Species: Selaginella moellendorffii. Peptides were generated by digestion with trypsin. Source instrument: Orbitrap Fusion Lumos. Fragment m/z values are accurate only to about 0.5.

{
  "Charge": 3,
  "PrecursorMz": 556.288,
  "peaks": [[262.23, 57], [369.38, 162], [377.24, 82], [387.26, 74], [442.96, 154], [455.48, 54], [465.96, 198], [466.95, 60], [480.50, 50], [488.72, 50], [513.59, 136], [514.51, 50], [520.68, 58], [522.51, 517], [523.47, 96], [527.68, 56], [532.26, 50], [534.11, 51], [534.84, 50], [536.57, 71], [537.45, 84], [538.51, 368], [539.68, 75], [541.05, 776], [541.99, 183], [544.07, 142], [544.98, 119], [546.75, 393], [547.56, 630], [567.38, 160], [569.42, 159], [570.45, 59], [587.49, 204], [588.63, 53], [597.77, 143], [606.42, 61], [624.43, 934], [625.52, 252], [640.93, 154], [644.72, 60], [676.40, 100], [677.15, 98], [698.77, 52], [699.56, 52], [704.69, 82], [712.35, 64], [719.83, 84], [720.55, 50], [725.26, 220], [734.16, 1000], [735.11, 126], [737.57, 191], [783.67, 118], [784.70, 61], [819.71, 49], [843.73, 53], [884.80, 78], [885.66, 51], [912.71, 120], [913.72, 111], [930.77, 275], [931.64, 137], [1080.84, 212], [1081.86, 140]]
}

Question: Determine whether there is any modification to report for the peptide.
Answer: Yes. Reportable: oxidation to kynurenine on W12.

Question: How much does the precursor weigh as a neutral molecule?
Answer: 1665.842 Da, found by subtracting 1.00728 from the m/z and multiplying the difference by 3.

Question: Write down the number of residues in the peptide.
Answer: It contains 15 residues.

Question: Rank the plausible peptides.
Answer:
* SLDASIPVFLGW[Trp->Kynurenin]DSR 90%

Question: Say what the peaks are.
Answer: 262.23 -> y2, 369.38 -> b4-H2O or y6 2+, 377.24 -> y3, 387.26 -> b4, 442.96 -> y7 2+, 465.96 -> b9 2+, 513.59 -> b10-H2O 2+, 522.51 -> b10 2+, 541.05 -> y9 2+, 567.38 -> y4, 569.42 -> b6-H2O, 570.45 -> b6-H2O M+1, 587.49 -> b6, 588.63 -> b6 M+1, 597.77 -> y10 2+, 606.42 -> y5-H2O, 624.43 -> y5, 625.52 -> y5 M+1, 640.93 -> y11 2+, 676.40 -> y12 2+, 720.55 -> y6-NH3, 725.26 -> y13-H2O 2+, 734.16 -> y13 2+, 737.57 -> y6, 783.67 -> b8, 784.70 -> b8 M+1, 930.77 -> b9, 931.64 -> b9 M+1, 1080.84 -> y9, 1081.86 -> y9 M+1

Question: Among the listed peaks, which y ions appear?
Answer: y2, y3, y4, y5, y6, y7, y9, y10, y11, y12 and y13.

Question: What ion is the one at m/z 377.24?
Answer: The ion y3 gives the peak at m/z 377.24; it corresponds to the last 3 residues (DSR), charge 1+.

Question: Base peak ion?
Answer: The ion at m/z 734.16 is y13 2+, corresponding to the last 13 residues (DASIPVFLGWDSR), charge 2+.